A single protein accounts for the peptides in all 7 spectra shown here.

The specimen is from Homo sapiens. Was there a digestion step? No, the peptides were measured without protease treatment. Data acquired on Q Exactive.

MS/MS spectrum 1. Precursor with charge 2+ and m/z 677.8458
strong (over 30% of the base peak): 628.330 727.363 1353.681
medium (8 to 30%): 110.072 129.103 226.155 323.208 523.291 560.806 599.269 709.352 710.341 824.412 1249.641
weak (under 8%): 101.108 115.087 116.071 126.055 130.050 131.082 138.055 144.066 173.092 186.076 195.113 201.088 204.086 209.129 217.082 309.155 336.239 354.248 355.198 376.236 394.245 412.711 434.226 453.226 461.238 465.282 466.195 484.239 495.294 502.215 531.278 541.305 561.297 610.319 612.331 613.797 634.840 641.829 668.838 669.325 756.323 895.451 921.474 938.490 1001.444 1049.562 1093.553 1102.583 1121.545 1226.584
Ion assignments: [(101.108, "a_1"), (173.092, "internal-AE-28"), (195.113, "internal-PP"), (201.088, "internal-AE"), (209.129, "b_2-17"), (217.082, "y_2-18"), (226.155, "b_2"), (323.208, "internal-PPK"), (336.239, "b_3-18"), (354.248, "b_3"), (355.198, "internal-PKE"), (394.245, "internal-PPKA"), (412.711, "b_7^2"), (434.226, "y_4"), (461.238, "b_8^2"), (465.282, "b_4-18"), (484.239, "internal-PKEE"), (502.215, "internal-KEED"), (523.291, "internal-PPKAE"), (531.278, "y_5"), (560.806, "b_10^2"), (599.269, "internal-PKEED"), (610.319, "y_6-18"), (612.331, "b_5"), (613.797, "y_11^2"), (628.330, "y_6"), (668.838, "precursor-18^2"), (669.325, "precursor-17^2"), (709.352, "b_6-18"), (710.341, "b_6-17"), (727.363, "b_6"), (824.412, "b_7"), (921.474, "b_8"), (1001.444, "y_9"), (1049.562, "b_9"), (1102.583, "b_10-18"), (1226.584, "y_11"), (1249.641, "b_11")]
Matches:
1. KPKEEDPPKAES, probability 0.99

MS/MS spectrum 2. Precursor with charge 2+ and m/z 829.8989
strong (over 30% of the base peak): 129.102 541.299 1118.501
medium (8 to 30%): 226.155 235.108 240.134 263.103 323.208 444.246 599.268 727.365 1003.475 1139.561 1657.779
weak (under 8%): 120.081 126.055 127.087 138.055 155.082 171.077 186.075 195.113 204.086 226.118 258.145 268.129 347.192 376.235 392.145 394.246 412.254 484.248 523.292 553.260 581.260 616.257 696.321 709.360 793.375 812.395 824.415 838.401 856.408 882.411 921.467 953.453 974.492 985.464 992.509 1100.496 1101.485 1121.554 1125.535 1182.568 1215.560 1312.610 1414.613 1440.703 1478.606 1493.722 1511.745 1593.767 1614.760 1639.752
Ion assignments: [(120.081, "Imm-F"), (195.113, "internal-PP"), (226.155, "internal-KP"), (235.108, "a_2"), (240.134, "internal-EK-18"), (258.145, "internal-EK"), (263.103, "b_2"), (323.208, "internal-PPK"), (347.192, "y_3"), (392.145, "b_3"), (394.246, "internal-PPKA"), (444.246, "y_4"), (523.292, "y_5-18"), (541.299, "y_5"), (599.268, "internal-PKEED"), (696.321, "internal-PKEEDP"), (985.464, "b_8-18"), (1003.475, "b_8"), (1100.496, "b_9-18"), (1101.485, "b_9-17"), (1118.501, "b_9"), (1121.554, "y_10-18"), (1139.561, "y_10"), (1215.560, "b_10"), (1312.610, "b_11"), (1440.703, "b_12"), (1493.722, "b_13-18"), (1511.745, "b_13")]
Matches:
1. DFEKPKEEDPPKAE, probability 0.99

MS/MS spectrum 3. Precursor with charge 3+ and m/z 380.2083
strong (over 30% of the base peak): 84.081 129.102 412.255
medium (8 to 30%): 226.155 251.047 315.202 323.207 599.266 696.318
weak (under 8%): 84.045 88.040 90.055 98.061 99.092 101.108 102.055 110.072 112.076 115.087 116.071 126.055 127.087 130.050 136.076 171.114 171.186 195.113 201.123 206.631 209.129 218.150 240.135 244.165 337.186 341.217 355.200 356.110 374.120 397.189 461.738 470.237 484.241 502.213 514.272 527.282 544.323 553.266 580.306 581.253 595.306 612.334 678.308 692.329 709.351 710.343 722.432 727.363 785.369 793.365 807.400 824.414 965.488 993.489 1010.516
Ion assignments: [(84.045, "Imm-E-18"), (84.081, "Imm-K-17"), (88.040, "Imm-D"), (90.055, "y_1"), (101.108, "a_1"), (102.055, "Imm-E"), (201.123, "y_2-17"), (206.631, "y_4^2"), (209.129, "b_2-17"), (218.150, "y_2"), (226.155, "b_2"), (315.202, "y_3"), (323.207, "internal-PPK"), (337.186, "internal-PKE-18"), (355.200, "internal-PKE"), (356.110, "internal-EED-18"), (374.120, "internal-EED"), (412.255, "y_4"), (484.241, "internal-PKEE"), (502.213, "internal-KEED"), (527.282, "y_5"), (595.306, "b_5-17"), (599.266, "internal-PKEED"), (612.334, "b_5"), (696.318, "internal-PKEEDP"), (709.351, "b_6-18"), (727.363, "b_6"), (785.369, "y_7"), (824.414, "b_7"), (993.489, "y_9-17"), (1010.516, "y_9")]
Matches:
1. KPKEEDPPKA, probability 0.99

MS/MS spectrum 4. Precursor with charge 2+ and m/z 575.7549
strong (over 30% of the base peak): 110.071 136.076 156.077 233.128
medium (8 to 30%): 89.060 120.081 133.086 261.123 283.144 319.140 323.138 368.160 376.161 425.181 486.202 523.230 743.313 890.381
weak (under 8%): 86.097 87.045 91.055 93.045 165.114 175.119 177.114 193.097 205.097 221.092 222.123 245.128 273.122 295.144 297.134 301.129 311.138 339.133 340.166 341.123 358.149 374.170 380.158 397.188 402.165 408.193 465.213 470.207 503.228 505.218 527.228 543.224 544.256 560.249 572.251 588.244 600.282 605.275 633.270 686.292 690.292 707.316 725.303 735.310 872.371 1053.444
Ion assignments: [(110.071, "Imm-H"), (120.081, "Imm-F"), (136.076, "Imm-Y"), (156.077, "y_1"), (193.097, "internal-GY-28"), (205.097, "internal-FG"), (221.092, "internal-GY"), (233.128, "a_2"), (261.123, "b_2"), (283.144, "internal-YF-28"), (301.129, "y_2-18"), (311.138, "internal-YF"), (319.140, "y_2"), (358.149, "y_3-18"), (368.160, "internal-YFG"), (376.161, "y_3"), (408.193, "b_3"), (425.181, "internal-GYFG"), (465.213, "b_4"), (505.218, "y_4-18"), (523.230, "y_4"), (527.228, "y_8^2"), (686.292, "y_5"), (743.313, "y_6"), (890.381, "y_7"), (1053.444, "y_8")]
Matches:
1. PYFGYFGYH, probability 0.99

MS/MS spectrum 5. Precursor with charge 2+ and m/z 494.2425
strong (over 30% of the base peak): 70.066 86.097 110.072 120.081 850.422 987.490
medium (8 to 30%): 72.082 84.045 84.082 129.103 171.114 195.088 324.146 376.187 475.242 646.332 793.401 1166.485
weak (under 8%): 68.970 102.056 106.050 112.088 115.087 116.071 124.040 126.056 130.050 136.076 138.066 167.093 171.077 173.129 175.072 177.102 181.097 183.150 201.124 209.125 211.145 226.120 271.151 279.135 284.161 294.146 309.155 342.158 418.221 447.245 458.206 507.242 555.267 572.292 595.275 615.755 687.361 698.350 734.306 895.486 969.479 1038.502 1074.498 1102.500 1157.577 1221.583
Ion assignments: [(70.066, "Imm-P"), (110.072, "Imm-H"), (112.088, "Imm-R-17"), (120.081, "Imm-F"), (136.076, "Imm-Y"), (167.093, "a_2"), (195.088, "b_2"), (271.151, "internal-GGR"), (279.135, "y_2"), (324.146, "b_3-18"), (342.158, "b_3"), (376.187, "y_3"), (418.221, "internal-FGGR"), (595.275, "b_6-17"), (646.332, "y_6"), (793.401, "y_7"), (850.422, "y_8")]
Matches:
1. HGFGGRPPY, probability 0.99

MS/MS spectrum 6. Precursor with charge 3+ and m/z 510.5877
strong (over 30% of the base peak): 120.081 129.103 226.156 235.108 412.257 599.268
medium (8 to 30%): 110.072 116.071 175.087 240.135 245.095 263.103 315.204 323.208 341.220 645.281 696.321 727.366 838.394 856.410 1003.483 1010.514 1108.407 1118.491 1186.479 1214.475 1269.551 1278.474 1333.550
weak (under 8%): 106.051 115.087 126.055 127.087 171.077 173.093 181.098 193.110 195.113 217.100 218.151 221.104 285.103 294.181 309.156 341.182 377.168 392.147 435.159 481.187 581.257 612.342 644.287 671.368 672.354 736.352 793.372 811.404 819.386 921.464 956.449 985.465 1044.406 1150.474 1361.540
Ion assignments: [(120.081, "Imm-F"), (195.113, "internal-PP"), (218.151, "y_2"), (226.156, "internal-KP"), (235.108, "a_2"), (245.095, "b_2-18"), (263.103, "b_2"), (315.204, "y_3"), (323.208, "internal-PPK"), (392.147, "b_3"), (412.257, "y_4"), (599.268, "internal-PKEED"), (696.321, "internal-PKEEDP"), (985.465, "b_8-18"), (1003.483, "b_8"), (1010.514, "y_9")]
Matches:
1. DFEKPKEEDPPKA, probability 0.99

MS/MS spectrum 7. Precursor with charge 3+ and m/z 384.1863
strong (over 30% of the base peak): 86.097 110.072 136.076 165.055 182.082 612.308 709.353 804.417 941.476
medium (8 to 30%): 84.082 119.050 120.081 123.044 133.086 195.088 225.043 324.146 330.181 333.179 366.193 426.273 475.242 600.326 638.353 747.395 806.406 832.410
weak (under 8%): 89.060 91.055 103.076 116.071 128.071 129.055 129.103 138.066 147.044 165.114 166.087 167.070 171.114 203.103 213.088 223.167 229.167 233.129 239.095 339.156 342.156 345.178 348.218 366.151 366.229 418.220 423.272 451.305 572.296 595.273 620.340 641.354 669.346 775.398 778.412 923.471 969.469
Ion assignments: [(110.072, "Imm-H"), (120.081, "Imm-F"), (136.076, "Imm-Y"), (182.082, "y_1"), (195.088, "b_2"), (324.146, "b_3-18"), (342.156, "b_3"), (418.220, "internal-FGGR"), (595.273, "b_6-17"), (709.353, "b_7"), (778.412, "a_8"), (806.406, "b_8"), (941.476, "a_9"), (969.469, "b_9")]
Matches:
1. HGFGGRPPYY, probability 0.99

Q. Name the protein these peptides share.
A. Enamelin (ENAM, Q9NRM1).

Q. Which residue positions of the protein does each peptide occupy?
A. PYFGYFGYH (198-206), HGFGGRPPY (206-214), HGFGGRPPYY (206-215), DFEKPKEEDPPKA (223-235), DFEKPKEEDPPKAE (223-236), KPKEEDPPKA (226-235), KPKEEDPPKAES (226-237).

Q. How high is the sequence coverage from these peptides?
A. 33/1142 residues (3%).